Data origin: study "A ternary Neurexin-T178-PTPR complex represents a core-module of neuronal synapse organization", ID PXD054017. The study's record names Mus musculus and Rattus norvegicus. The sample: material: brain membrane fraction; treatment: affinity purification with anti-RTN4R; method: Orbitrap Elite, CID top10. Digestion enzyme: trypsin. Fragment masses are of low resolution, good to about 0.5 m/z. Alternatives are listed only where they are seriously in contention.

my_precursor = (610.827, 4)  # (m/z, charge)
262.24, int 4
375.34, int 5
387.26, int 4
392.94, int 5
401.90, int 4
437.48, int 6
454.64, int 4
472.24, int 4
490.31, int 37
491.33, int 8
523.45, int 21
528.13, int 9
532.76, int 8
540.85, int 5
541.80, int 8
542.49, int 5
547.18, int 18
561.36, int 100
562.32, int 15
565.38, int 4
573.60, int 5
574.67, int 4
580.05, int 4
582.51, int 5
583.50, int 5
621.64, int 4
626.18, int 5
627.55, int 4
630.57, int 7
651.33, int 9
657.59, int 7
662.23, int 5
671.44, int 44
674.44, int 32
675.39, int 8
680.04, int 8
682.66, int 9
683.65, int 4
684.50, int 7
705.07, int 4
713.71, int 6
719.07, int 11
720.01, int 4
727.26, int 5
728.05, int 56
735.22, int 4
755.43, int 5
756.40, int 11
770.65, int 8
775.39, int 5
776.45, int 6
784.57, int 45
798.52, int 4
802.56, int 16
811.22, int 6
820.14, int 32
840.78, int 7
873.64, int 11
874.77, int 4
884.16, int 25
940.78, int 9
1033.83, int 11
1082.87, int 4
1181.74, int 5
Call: SLEQVSSHTLVC[Carbamidomethyl]LLAQLADLSR
Chance of being right: 0.99
Lower-ranked matches: none close
Modifications: carbamidomethylation on C12; Chemical formula: C104H178N30O35S; Calculated monoisotopic mass: 2439.2792 Da; Intensity explained: 67%; Bond coverage: 11 of 21; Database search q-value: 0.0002; Observed mass: 2439.279 Da
Fragment annotation:
mz,ion
262.24,y2
375.34,y3
401.90,y7^2
490.31,y4
491.33,y4+i
541.80,b10^2
561.36,y5
562.32,y5+i
630.57,y11^2
671.44,b12^2
674.44,y6
675.39,y6+i
680.04,y12^2
719.07,b13-H2O^2
728.05,b13^2
784.57,b14^2
802.56,y7
820.14,b15^2
873.64,y8
874.77,y8+i
884.16,b16^2
940.78,b17^2
1033.83,b19^2
1181.74,b11